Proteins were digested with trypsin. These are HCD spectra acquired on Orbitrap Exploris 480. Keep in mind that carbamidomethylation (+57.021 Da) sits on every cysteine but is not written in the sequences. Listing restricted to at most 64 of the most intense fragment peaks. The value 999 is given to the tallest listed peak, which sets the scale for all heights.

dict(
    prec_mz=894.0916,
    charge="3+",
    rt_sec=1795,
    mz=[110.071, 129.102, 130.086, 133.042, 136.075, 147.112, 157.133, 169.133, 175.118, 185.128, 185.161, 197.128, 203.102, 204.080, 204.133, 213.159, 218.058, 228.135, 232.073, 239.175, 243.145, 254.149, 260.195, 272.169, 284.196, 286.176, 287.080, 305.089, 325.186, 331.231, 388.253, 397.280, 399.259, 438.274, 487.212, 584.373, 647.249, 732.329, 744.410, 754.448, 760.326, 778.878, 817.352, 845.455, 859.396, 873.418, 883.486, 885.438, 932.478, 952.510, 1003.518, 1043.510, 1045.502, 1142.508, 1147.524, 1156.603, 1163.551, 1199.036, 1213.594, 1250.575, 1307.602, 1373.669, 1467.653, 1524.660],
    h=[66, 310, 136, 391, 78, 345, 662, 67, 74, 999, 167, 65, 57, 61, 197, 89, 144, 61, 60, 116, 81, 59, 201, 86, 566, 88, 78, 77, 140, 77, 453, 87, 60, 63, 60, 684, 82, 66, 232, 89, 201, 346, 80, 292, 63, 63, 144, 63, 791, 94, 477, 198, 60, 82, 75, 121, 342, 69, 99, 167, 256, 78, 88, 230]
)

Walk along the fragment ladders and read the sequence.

The precursor at m/z 894.0916, charge 3+, has a neutral mass of 2679.253 Da.

y fragments, read from the C-terminus, starting with one water and one proton (19.018):
y1 147.112: +128.094 = K
y2 260.195: +113.083 = L/I
y3 331.231: +71.036 = A
y4 388.253: +57.022 = G
y6 584.373: +196.120 = a gap (could be P + V, in either order)
y7 744.410: +160.037 = C(+57.02)
y8 845.455: +101.045 = T
y9 932.478: +87.023 = S
y10 1003.518: +71.040 = A
y11 1163.551: +160.033 = C(+57.02)
y12 1250.575: +87.024 = S
y13 1307.602: +57.027 = G
y15 1524.660: +217.058 = a gap (could be C(+57.02) + G, in either order)
Final y -> MH+: 1155.60 = residues left unassigned

b ladder from the N-terminus, baseline proton = 1.007:
b2 185.128: +184.121 = a gap (could be A + L/I, in either order)
b3 284.196: +99.068 = V
b4 397.280: +113.084 = L/I
b 754.448: +357.168 = residues left unassigned
b 883.486: +129.038 = E
b 1043.510: +160.024 = C(+57.02)
b 1156.603: +113.093 = L/I
b 1373.669: +217.066 = a gap (could be C(+57.02) + G, in either order)

What the steps support is [gap 184.121]VL[gap 357.168]ECL[gap 217.066]GSCASTC[gap 196.120]GALK; they leave the rest open. Each L may be isoleucine.

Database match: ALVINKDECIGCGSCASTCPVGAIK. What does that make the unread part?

The gap of 184.121 is AL, calculated 184.121.
The gap of 357.168 is NKD, calculated 357.165.
The gap of 217.066 is GC(cam), calculated 217.052.
The gap of 196.120 is PV, calculated 196.121.
The peptide's calculated mass is 2679.249 Da.

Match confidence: near certain
Peak assignments:
147.112 → y1
260.195 → y2
331.231 → y3
388.253 → y4
584.373 → y6
744.410 → y7
845.455 → y8
932.478 → y9
1003.518 → y10
1163.551 → y11
1250.575 → y12
1307.602 → y13
1467.653 → y14
1524.660 → y15
1142.508 → y21(2+)
1199.036 → y22(2+)
185.128 → b2
284.196 → b3
397.280 → b4
754.448 → b7
883.486 → b8
1043.510 → b9
1156.603 → b10
1373.669 → b12
129.102 → y1-H2O
130.086 → y1-NH3
157.133 → a2
169.133 → internal PV-CO
197.128 → internal PV
204.080 → internal CA-CO
213.159 → internal LV
218.058 → internal GC
228.135 → internal IN
232.073 → internal CA
243.145 → internal NK
254.149 → internal PVG
287.080 → internal CGS-H2O
305.089 → internal CGS
325.186 → internal PVGA
487.212 → internal NKDE
133.042 → imm. C(cam)